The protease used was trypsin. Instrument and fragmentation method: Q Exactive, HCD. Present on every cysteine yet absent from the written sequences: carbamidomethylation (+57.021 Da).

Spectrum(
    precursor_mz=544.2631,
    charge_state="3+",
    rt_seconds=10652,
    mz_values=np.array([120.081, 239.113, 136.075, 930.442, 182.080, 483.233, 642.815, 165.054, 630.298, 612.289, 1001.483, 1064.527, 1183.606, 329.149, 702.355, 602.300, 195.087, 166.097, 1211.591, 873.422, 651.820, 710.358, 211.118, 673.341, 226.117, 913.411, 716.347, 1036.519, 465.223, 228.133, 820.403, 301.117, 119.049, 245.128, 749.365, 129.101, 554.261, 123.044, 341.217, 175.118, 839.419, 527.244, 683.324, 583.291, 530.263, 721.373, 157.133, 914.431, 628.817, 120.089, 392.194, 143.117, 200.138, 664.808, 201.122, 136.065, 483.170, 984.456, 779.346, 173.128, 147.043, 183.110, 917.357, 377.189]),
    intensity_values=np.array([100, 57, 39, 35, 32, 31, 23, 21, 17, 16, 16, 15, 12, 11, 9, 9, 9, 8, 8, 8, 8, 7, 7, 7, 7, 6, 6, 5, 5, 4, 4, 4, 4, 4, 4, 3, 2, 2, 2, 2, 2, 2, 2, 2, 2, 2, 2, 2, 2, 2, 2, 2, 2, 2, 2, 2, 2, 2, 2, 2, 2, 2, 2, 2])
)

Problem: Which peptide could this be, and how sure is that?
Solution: HTPFFAGYRPQFY (99%)

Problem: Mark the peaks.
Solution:
120.081,imm. F
136.075,imm. Y
182.080,y1
211.118,a2
226.117,int(PQ)
239.113,b2
245.128,int(PF)
329.149,y2
377.189,int(GYR)
392.194,int(PFF)
465.223,b4-H2O
483.233,b4
530.263,b9-H2O^2+
554.261,y4
612.289,b5-H2O
630.298,b5
642.815,b11-H2O^2+
651.820,b11^2+
683.324,b6-H2O
710.358,y5
716.347,b12-H2O^2+
873.422,y6
913.411,y7-NH3
930.442,y7
984.456,y8-NH3
1001.483,y8